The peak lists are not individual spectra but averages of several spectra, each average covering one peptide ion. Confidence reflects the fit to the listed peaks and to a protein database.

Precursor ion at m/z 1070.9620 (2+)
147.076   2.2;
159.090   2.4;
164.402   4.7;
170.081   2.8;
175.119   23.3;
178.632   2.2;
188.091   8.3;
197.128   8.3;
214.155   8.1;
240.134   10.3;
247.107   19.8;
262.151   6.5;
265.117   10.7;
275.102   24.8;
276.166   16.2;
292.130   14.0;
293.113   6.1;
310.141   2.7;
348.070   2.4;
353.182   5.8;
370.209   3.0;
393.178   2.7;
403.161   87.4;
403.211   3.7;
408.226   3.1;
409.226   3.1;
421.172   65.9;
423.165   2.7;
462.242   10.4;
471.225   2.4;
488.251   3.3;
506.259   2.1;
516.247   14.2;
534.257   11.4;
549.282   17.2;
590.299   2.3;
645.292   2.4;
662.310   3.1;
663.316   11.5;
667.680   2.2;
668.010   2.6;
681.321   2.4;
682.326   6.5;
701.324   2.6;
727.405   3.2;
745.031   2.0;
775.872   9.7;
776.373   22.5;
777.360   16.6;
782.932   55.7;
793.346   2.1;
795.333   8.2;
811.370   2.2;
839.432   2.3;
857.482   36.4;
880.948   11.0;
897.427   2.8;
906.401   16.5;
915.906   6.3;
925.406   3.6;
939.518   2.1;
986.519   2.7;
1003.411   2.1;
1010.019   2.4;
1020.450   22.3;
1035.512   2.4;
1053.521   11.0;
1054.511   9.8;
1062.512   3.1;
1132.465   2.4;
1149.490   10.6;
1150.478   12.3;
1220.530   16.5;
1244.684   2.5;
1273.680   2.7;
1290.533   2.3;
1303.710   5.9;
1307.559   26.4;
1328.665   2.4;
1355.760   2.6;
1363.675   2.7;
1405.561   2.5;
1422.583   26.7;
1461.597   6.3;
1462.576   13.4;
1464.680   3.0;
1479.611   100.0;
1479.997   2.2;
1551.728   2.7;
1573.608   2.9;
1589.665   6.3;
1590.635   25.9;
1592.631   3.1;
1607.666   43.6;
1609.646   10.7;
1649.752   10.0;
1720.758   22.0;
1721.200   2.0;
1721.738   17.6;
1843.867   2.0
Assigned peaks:
m/z 175.12: y1 +R
m/z 276.17: y2 +T
m/z 462.24: y3 +W
m/z 549.28: y4 +S
m/z 663.32: y5 +N
m/z 777.36: y6 +N
m/z 906.40: y7 +E
m/z 1020.45: y8 +N
m/z 1149.49: y9 +E
m/z 1220.53: y10 +A
m/z 1307.56: y11 +S
m/z 1422.58: y12 +N(+0.98)
m/z 1479.61: y13 +G
m/z 1607.67: y14 +Q
m/z 1720.76: y15 +I
m/z 293.11: b2 +EY
m/z 421.17: b3 +Q
m/z 534.26: b4 +I
m/z 662.31: b5 +Q
m/z 1592.63: b14
m/z 1003.41: y8-NH3
m/z 1132.47: y9-NH3
m/z 1290.53: y11-NH3
m/z 1405.56: y12-NH3
m/z 1462.58: y13-NH3
m/z 1589.67: y14-H2O
m/z 1590.64: y14-NH3
m/z 795.33: y14-H2O++
m/z 915.91: y16-H2O++
m/z 275.10: b2-H2O
m/z 403.16: b3-H2O
m/z 516.25: b4-H2O
m/z 645.29: b5-NH3
m/z 701.32: b6-H2O
m/z 265.12: a2
m/z 393.18: a3
m/z 506.26: a4
m/z 292.13: internal-YQ
m/z 370.21: internal-QIQ
m/z 159.09: immonium W
m/z 1150.48: y9 isotope
m/z 1721.74: y15 isotope
Match: EYQIQGN(+0.98)SAENENNSWTR (almost certain, 99%)
PTMs: deamidation on N7 | Formula: C88H129N27O36 | Share of listed intensity explained: 67% | Protein match: Outer membrane porin C (ompC, P06996) | Location: 78-95 | Residues whose order the peaks leave open: E1-Y2

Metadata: The sample was sourced from Escherichia coli. Peptide fragmentation: HCD.